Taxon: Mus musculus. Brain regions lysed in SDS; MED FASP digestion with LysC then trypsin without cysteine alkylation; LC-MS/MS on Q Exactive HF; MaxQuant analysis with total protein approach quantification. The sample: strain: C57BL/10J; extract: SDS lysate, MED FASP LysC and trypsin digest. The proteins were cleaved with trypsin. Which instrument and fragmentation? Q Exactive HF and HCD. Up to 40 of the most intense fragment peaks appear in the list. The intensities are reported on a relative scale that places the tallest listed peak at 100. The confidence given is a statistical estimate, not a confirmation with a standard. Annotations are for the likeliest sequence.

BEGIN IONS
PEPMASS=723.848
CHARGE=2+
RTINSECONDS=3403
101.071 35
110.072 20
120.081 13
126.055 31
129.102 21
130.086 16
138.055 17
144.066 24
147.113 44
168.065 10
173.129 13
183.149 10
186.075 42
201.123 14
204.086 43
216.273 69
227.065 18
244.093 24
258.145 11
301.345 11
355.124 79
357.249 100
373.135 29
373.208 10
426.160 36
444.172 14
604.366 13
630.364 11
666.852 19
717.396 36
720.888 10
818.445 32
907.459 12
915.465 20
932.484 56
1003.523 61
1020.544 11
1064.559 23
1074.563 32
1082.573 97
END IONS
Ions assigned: 147.113 (y1) | 357.249 (y3) | 630.364 (y6) | 717.396 (y7) | 818.445 (y8) | 932.484 (y9) | 1003.523 (y10) | 1074.563 (y11) | 373.135 (b3) | 444.172 (b4) | 129.102 (y1-18) | 130.086 (y1-17) | 915.465 (y9-17) | 227.065 (b2-18) | 355.124 (b3-18) | 426.160 (b4-18) | 244.093 (internal DQ) | 101.071 (Imm-Q)
Likeliest peptide: EDQAANTSCGLPLK, 0.99
Modified residues: none | Monoisotopic mass: 1445.6820 Da | Bonds covered: 8 of 13 | Source protein: HECT domain E3 ubiquitin protein ligase 4 (Hectd4, E9Q2E4) | Position in protein: 509-522 | Protein's organism: Mus musculus